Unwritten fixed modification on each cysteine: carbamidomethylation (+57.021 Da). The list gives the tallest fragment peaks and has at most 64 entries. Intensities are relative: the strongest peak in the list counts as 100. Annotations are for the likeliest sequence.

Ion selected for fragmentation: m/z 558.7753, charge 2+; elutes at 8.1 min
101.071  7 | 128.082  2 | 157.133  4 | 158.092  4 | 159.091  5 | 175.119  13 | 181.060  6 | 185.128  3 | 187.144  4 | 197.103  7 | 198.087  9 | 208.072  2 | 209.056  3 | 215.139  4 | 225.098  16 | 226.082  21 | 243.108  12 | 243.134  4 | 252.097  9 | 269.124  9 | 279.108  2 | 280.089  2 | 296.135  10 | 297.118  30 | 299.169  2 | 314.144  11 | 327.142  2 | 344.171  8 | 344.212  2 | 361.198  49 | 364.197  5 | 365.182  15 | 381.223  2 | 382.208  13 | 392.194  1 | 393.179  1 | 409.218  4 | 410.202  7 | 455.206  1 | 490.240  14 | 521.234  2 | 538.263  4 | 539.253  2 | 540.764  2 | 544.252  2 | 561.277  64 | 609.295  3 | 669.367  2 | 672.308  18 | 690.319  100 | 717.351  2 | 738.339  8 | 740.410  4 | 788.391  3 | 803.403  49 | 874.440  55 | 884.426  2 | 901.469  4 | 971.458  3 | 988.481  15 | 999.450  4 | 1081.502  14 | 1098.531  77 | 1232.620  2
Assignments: y1 = 175.119; y2 = 361.198; y3 = 490.240; y4 = 561.277; y5 = 690.319; y6 = 803.403; y7 = 874.440; y8 = 988.481; b2 = 243.108; b3 = 314.144; y1-NH3 = 158.092; y2-NH3 = 344.171; y4-NH3 = 544.252; y5-H2O = 672.308; y8-NH3 = 971.458; b2-H2O = 225.098; b2-NH3 = 226.082; b3-H2O = 296.135; b3-NH3 = 297.118; b4-H2O = 409.218; b4-NH3 = 410.202; b5-H2O = 538.263; b6-H2O = 609.295; b7-H2O = 738.339; a1 = 101.071; internal AL-CO = 157.133; internal AL = 185.128; internal LE-CO = 215.139; internal LE = 243.134; internal NAL = 299.169; Imm-W = 159.091
Best match: QNALEAEWR (prob. 99%)
Mods: none | Chemical formula: C48H73N15O16 | Intensity explained: 72% | Observed mass: 1115.536 Da | Residues whose order the peaks leave open: none

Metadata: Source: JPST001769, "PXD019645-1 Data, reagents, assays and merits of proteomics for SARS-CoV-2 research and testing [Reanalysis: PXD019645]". Proteins were cut into peptides with trypsin. Instrument | Orbitrap Fusion Lumos.